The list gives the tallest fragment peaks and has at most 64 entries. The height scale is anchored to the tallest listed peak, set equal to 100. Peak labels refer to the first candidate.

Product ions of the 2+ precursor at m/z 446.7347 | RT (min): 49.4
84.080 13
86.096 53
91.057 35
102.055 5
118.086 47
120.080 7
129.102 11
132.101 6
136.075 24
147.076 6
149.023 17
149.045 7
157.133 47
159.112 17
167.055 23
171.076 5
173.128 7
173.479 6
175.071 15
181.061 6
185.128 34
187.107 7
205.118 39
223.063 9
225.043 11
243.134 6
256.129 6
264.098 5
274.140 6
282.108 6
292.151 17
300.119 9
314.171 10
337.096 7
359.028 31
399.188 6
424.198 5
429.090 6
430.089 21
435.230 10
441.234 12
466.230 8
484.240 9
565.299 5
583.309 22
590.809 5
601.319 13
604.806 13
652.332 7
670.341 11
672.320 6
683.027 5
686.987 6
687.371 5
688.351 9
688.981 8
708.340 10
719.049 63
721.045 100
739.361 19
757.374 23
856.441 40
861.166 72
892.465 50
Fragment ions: y1 (118.086), y2 (205.118), y3 (292.151), y7 (708.340), b2 (185.128), b3 (314.171), b6 (601.319), b7 (688.351), y2-H2O (187.107), y3-H2O (274.140), b5-H2O (484.240), b6-H2O (583.309), b7-H2O (670.341), b8-H2O (757.374), a2 (157.133), precursor (892.465), imm L/I (86.096), imm E (102.055)
Leading candidate: ALESTVSSV [0.99]
PTMs: none | Formula: C37H65N9O16 | Calculated monoisotopic mass: 891.4549 Da | Precursor mass error: -0.1 ppm | Source protein: Serine/threonine-protein phosphatase 6 regulatory subunit 1 (PPP6R1, Q9UPN7) | Position in protein: 306-314 | Species: Homo sapiens | Observed mass: 891.455 Da | Order not fixed by the main ion series: A1-L2, S4-V6

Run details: Derived from Homo sapiens. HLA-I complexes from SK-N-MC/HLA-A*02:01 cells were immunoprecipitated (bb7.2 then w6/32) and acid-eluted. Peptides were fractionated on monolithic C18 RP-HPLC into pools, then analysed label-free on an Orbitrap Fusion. Experimental condition: run type: fraction series; strain: SK-N-MC expressing HLA-A*02:01; material: cells; health: Ewing sarcoma; treatment: untreated; extract: HLA class I peptides (bb7.2 immunoprecipitation); fraction: 3. Take into account that no protease digestion was applied to these peptides. Acquisition instrument: Orbitrap Fusion.